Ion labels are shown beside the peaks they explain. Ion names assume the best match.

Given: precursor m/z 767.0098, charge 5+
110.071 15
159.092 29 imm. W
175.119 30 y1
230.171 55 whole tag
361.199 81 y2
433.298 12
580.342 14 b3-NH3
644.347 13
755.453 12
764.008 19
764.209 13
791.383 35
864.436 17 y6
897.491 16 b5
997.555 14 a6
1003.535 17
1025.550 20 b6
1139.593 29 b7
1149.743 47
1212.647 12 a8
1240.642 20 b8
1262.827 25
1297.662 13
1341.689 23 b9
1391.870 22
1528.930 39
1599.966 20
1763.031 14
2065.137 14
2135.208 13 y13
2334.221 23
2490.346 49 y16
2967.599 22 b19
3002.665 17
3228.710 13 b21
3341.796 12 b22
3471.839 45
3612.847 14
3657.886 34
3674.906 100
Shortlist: {"(tmt)-RPNWNQNTTPEELK(tmt)QAEK(tmt)DNFLEWR": "90%"}
PTMs: a TMT 6/10/11-plex tag on the N-terminus, a TMT 6/10/11-plex tag on K14 and a TMT 6/10/11-plex tag on K18 | Calculated mass: 3830.0109 Da | Matched intensity: 46% | Backbone bonds with an ion: 11 of 24 | Protein: Large subunit GTPase 1 homolog (LSG1, Q9H089) | Protein positions: 116-140 | Measured neutral mass: 3830.013 Da

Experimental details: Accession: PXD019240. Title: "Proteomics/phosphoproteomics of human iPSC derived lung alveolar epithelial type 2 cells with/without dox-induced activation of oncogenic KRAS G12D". Sample from Homo sapiens. Recorded for this sample: strain: iPSC line with NKX2-1 GFP and SFTPC tdTomato reporters; material: iPSC-derived alveolar epithelial type 2 cells; genotype: doxycycline-inducible KRAS G12D in AAVS1; extract: whole proteome; tmt mix: doxycycline vs vehicle. Digestion protease: trypsin. The measurements were made on Q Exactive HF-X. Fragment m/z values are singly charged equivalents where a charge could be assigned, and as recorded otherwise.